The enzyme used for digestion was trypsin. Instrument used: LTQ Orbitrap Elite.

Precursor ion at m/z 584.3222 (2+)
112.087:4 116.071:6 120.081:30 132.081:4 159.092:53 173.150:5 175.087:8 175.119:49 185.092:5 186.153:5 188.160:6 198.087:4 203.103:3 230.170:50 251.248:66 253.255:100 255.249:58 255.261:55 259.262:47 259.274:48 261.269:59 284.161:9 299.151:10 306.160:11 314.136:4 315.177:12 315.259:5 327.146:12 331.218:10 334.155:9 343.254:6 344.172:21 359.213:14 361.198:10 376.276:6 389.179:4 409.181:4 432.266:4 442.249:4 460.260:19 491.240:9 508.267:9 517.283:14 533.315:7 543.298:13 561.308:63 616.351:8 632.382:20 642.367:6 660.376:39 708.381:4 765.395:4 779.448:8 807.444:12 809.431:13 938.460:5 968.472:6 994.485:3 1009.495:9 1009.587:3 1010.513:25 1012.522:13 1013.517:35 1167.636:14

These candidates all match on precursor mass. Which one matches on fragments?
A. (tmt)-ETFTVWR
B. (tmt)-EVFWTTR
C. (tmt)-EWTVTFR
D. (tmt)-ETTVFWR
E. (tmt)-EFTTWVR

Candidate D: (tmt)-ETTVFWR.

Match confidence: confident, 99%
Annotation: b3 561.308 | immonium W 159.092 | whole tag 230.170 | y1 175.119 | b4 660.376 | immonium F 120.081 | y2-NH3 344.172 | a4 632.382 | b2 460.260 | p 1167.636 | b1 359.213 | b3-H2O 543.298 | y6 809.431 | b5 807.444 | a1 331.218 | y2 361.198 | y3-NH3 491.240 | y3 508.267 | a5 779.448 | a3 533.315 | b4-H2O 642.367 | y5 708.381 | immonium R-NH3 112.087 | a2 432.266 | b2-H2O 442.249